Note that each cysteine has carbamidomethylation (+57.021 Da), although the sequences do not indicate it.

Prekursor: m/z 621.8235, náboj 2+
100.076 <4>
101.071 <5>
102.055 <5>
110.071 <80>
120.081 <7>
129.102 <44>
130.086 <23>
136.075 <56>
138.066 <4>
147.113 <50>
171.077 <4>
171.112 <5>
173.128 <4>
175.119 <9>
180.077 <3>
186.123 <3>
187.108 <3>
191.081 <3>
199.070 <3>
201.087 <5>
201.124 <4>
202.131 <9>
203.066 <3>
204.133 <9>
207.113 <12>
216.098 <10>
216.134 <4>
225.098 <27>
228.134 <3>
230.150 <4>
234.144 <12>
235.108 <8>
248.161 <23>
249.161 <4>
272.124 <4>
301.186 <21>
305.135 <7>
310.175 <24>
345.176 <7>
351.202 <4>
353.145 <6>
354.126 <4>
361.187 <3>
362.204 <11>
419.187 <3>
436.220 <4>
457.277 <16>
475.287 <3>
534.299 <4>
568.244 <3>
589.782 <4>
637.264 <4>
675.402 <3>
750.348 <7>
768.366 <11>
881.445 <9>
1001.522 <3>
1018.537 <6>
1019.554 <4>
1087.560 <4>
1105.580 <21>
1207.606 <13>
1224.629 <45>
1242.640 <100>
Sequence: HSQNTSLINTK, about even; else HSQNTSLLNTK, about even
Neutral mass: 1241.632 Da
Fragment annotation (first sequence): 101.071 -> Q immonium, 110.071 -> H immonium, 129.102 -> y1-H2O+, 130.086 -> y1-NH3+, 147.113 -> y1+, 225.098 -> b2+, 230.150 -> y2-H2O+, 248.161 -> y2+, 345.176 -> y3-NH3+, 362.204 -> y3+, 457.277 -> y4-H2O+, 475.287 -> y4+, 568.244 -> b5+, 637.264 -> b6-H2O+, 675.402 -> y6+, 750.348 -> b7-H2O+, 768.366 -> b7+, 881.445 -> b8+, 1001.522 -> y9-NH3+, 1018.537 -> y9+, 1087.560 -> y10-H2O+, 1105.580 -> y10+, 1242.640 -> precursor+

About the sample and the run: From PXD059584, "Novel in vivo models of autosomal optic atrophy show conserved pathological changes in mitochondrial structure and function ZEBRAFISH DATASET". This one is from Danio rerio. Experimental condition: material: larval heads. Proteins were proteolysed with trypsin. Spectra were acquired on Q Exactive. Multiply charged fragments may be listed at their singly charged m/z, since the data were charge-deconvoluted.